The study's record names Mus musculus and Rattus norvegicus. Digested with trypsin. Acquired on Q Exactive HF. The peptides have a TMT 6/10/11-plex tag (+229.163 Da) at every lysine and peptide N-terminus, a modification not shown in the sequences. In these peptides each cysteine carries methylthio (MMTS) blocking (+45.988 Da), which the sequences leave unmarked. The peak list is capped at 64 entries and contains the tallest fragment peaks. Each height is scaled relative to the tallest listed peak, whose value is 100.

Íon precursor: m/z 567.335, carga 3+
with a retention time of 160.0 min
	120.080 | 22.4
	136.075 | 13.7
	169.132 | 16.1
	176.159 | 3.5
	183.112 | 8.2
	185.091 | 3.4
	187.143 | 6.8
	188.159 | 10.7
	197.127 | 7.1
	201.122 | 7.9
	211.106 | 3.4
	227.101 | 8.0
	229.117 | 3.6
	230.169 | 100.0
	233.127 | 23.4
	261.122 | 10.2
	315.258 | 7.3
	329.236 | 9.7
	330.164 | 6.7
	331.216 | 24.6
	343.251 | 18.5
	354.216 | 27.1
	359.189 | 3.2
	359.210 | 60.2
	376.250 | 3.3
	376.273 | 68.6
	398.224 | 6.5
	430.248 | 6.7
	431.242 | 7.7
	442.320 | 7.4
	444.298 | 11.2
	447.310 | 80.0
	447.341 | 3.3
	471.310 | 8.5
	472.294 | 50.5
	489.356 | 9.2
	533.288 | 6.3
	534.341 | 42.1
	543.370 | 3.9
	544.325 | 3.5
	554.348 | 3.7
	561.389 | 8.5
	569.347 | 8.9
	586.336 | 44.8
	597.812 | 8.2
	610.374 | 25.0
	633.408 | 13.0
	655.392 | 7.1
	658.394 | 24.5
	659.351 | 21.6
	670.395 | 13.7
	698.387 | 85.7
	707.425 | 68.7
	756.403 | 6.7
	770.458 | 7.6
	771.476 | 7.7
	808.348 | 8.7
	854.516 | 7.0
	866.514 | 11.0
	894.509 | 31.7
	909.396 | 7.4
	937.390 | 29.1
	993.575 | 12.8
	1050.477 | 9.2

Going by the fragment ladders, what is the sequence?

A neutral mass of 1698.983 Da follows from the precursor at m/z 567.335 with charge 3+.

y series | from C-terminus | start H2O + H+ (19.018):
y1 376.273: +357.255 = K(+229.16)
y2 447.310: +71.037 = A
y3 610.374: +163.064 = Y
y4 707.425: +97.051 = P
Gap from the last y ion to MH+: 992.57 = a gap, left open

Reading from the N-terminal end, the b series starts at a proton (1.007):
b1 359.210: +358.203 = E with the terminal +229.16
b2 472.294: +113.084 = L/I
b3 569.347: +97.053 = P
b4 698.387: +129.040 = E
b6 894.509: +196.122 = perhaps P + V (order unknown)
b7 993.575: +99.066 = V

These singly charged ions give only part of the sequence: ELPE[196.122]VPYAK. L stands for leucine or isoleucine, which have the same mass.

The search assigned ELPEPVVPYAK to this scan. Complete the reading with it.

- PV: calculated 196.121, observed 196.122
The whole peptide comes to 1698.996 Da, against 1698.983 measured.

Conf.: 0.99
Ion assignments: Y immonium 136.075 | int(PV-CO) 169.132 | int(PV) 197.127 | int(PE) 227.101 | intact tag 230.169 | int(PY-CO) 233.127 | int(PY) 261.122 | a1 331.216 | y4 2+ 354.216 | b1 359.210 | y1 376.273 | a2 444.298 | y2 447.310 | b2 472.294 | b3 569.347 | y3 610.374 | a4 670.395 | b4 698.387 | y4 707.425 | a6 866.514 | b6 894.509 | b7 993.575